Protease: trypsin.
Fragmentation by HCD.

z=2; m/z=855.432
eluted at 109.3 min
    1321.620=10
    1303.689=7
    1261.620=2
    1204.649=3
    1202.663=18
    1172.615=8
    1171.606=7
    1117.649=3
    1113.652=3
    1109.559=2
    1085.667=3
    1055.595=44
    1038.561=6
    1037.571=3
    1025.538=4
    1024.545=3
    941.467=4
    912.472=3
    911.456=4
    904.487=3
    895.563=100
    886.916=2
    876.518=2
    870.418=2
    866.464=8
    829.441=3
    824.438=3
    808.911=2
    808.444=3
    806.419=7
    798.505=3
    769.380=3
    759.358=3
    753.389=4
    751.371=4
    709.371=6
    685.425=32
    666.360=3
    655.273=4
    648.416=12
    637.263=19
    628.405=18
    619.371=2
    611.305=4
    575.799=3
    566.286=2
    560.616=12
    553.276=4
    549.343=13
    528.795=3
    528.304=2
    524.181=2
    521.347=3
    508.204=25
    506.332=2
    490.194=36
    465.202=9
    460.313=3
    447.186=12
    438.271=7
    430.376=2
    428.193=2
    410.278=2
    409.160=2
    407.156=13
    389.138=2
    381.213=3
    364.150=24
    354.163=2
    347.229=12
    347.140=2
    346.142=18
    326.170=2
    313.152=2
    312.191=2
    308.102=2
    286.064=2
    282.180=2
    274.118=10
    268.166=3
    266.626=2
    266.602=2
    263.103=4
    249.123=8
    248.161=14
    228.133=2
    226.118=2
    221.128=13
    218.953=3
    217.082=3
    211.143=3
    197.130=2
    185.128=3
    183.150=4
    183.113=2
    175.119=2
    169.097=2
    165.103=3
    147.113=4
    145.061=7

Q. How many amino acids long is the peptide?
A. A total of 15 residues.

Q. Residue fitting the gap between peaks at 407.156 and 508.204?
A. Here the gap is 101.048, a match for threonine (T) with its residue mass of 101.048.

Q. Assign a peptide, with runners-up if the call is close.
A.
- (carb)-TFDTFC(cam)PLGPALVTK, confident, 99%

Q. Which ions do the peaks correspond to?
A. 145.061 = b1, 147.113 = y1, 169.097 = internal-PA, 183.150 = internal-PL-CO, 185.128 = internal-AL, 211.143 = internal-PL, 217.082 = internal-DT, 221.128 = internal-TF-CO, 226.118 = internal-GPA, 248.161 = y2, 249.123 = internal-TF, 263.103 = internal-FD, 268.166 = internal-PLG, 274.118 = b2-H2O, 282.180 = internal-PAL, 346.142 = internal-FDT-H2O, 347.229 = y3, 364.150 = internal-FDT, 407.156 = b3, 460.313 = y4, 490.194 = b4-H2O, 508.204 = b4, 524.181 = internal-DTFC(cam), 528.304 = y10 2+, 549.343 = internal-PLGPAL, 628.405 = y6, 637.263 = b5-H2O, 655.273 = b5, 685.425 = y7, 798.505 = y8, 895.563 = y9, 1038.561 = y10-NH3, 1055.595 = y10, 1202.663 = y11

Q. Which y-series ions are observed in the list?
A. y1, y2, y3, y4, y6, y7, y8, y9, y10 and y11.